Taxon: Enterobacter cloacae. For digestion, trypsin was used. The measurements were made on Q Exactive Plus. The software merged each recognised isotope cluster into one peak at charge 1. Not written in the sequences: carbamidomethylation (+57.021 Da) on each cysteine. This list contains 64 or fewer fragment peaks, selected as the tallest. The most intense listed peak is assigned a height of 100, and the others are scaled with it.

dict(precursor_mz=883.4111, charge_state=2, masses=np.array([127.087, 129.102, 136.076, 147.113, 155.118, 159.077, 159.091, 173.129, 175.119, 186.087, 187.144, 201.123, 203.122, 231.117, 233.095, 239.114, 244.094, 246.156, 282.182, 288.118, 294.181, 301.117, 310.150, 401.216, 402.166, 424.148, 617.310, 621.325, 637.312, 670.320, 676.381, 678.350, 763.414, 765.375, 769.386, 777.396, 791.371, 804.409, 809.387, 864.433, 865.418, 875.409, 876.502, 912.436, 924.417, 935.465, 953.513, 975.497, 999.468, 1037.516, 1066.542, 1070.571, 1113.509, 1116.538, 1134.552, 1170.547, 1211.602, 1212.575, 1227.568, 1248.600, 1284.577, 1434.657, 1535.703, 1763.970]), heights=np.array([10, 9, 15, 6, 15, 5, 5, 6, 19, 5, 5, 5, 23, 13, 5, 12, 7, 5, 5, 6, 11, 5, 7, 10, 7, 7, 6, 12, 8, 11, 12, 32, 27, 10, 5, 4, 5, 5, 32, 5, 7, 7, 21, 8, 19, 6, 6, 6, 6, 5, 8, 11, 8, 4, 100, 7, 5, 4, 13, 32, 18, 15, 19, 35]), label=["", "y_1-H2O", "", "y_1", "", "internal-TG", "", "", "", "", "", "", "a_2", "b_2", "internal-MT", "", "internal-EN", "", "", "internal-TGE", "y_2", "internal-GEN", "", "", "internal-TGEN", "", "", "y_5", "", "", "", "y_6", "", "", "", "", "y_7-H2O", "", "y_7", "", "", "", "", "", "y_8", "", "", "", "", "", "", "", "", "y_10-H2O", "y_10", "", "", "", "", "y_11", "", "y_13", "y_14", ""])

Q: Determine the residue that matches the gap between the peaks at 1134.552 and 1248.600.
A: The difference is 114.048, which corresponds to asparagine (N), residue mass 114.043.

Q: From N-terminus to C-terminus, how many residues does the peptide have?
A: Number of residues: 16.

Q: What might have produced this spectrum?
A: VMTGENPLDMGPTEFK
Estimated probability: 99%